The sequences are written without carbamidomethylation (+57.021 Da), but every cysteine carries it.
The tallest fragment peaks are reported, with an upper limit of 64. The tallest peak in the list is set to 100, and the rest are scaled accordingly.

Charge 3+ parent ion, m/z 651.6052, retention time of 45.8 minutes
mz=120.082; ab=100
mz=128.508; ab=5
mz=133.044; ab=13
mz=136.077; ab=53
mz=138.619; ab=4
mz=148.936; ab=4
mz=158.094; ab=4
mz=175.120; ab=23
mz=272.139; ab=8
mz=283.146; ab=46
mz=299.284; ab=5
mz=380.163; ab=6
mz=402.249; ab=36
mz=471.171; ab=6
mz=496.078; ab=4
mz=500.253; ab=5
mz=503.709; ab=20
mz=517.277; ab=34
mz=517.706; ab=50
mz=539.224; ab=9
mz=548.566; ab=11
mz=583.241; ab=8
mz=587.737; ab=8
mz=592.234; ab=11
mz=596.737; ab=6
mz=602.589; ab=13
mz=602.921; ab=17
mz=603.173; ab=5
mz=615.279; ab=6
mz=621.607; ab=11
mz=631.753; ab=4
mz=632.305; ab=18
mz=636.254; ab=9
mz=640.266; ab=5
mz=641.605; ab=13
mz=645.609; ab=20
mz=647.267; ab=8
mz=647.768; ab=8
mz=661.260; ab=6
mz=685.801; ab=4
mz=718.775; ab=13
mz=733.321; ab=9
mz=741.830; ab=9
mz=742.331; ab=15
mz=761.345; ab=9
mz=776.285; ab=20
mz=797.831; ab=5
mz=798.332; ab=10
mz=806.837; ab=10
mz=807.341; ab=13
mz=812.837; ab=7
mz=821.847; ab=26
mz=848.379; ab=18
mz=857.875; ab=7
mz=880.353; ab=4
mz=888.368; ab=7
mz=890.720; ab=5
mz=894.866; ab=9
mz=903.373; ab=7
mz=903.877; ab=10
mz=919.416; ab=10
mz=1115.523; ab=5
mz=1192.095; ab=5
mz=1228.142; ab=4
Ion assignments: 175.120 = y1 +R; 402.249 = y3 +LN; 517.277 = y4 +D; 632.305 = y5 +D; 761.345 = y6 +E; 848.379 = y7 +S; 919.416 = y8 +A; 592.234 = y10++ +PE[+37.9469]; 741.830 = y13++ +VLS; 821.847 = y14++ +C; 903.373 = y15++ +Y; 602.589 = y15+++; 471.171 = b3 +FYC; 158.094 = y1-NH3; 272.139 = y2-NH3; 500.253 = y4-NH3; 615.279 = y5-NH3; 733.321 = y13-NH3++; 812.837 = y14-H2O++; 894.866 = y15-NH3++; 283.146 = a2; 645.609 = p-H2O+++; 120.082 = Imm-F; 133.044 = Imm-C(cam); 136.077 = Imm-Y; 602.921 = y15+++ M+1; 742.331 = y13++ M+1; 903.877 = y15++ M+1
Likeliest peptide: FYCVLSPEASEDDLNR + a calcium ion in place of two protons (+37.947 Da) (site open)
Est. probability: 90%
Runners-up: -

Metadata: Proteolysis: trypsin. Acquired on Orbitrap Exploris 480 with HCD.